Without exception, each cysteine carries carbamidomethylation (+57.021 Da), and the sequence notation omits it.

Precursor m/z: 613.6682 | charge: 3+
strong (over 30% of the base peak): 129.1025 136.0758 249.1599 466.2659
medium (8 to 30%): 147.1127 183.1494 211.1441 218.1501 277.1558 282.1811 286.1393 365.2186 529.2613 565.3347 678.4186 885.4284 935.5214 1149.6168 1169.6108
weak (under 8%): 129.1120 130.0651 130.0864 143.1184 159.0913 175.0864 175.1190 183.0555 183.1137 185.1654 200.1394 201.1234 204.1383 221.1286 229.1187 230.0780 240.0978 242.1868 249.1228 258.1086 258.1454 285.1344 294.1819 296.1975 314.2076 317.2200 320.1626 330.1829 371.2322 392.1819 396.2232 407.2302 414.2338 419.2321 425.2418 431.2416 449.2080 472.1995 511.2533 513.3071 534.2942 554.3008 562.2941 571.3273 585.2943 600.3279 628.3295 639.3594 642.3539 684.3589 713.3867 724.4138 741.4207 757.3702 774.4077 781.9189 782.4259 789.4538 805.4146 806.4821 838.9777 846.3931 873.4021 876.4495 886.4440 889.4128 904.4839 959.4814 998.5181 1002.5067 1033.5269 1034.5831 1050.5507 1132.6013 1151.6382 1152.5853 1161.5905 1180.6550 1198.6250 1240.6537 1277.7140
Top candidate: YIDGLKDVEQLVTFAK
Confidence: confident, 99%
Other candidates: -
Modified residues: none
Error: +0.1 ppm
Share of listed intensity explained: 68%
Bonds covered: 14 of 15
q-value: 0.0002
From protein: 14-3-3 domain-containing protein (RRG08_023379, A0AAE1BD22)
Location: 18-33
Organism: Elysia crispata
Precursor neutral mass: 1837.983 Da
Matched peaks:
147.1127,y1
218.1501,y2
365.2186,y3
183.1137,y3++
466.2659,y4
565.3347,y5
678.4186,y6
806.4821,y7
935.5214,y8
1034.5831,y9
1149.6168,y10
1277.7140,y11
639.3594,y11++
724.4138,y13++
781.9189,y14++
277.1558,b2
392.1819,b3
449.2080,b4
562.2941,b5
805.4146,b7
904.4839,b8
1033.5269,b9
1161.5905,b10
129.1025,y1-H2O
130.0864,y1-NH3
200.1394,y2-H2O
201.1234,y2-NH3
789.4538,y7-NH3
1132.6013,y10-NH3
249.1599,a2
534.2942,a5
221.1286,int TF-CO
229.1187,int ID
240.0978,int EQ-H2O
242.1868,int LK
249.1228,int TF
258.1086,int EQ
286.1393,int IDG
296.1975,int LVT-H2O
314.2076,int LVT
320.1626,int TFA
414.2338,int DGLK
419.2321,int VTFA
136.0758,imm. Y
782.4259,y14++ isotope

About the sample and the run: The sample material stems from Elysia crispata. The study characterises the protein composition of mucus secreted by the photosynthetic sea slug Elysia crispata. Mucus was collected from laboratory-reared adults as three pooled samples (seven animals each) to assess sampling reproducibility and annotate mucus protein functions. Digestion protease: trypsin. Instrument = Q Exactive; fragmentation = HCD.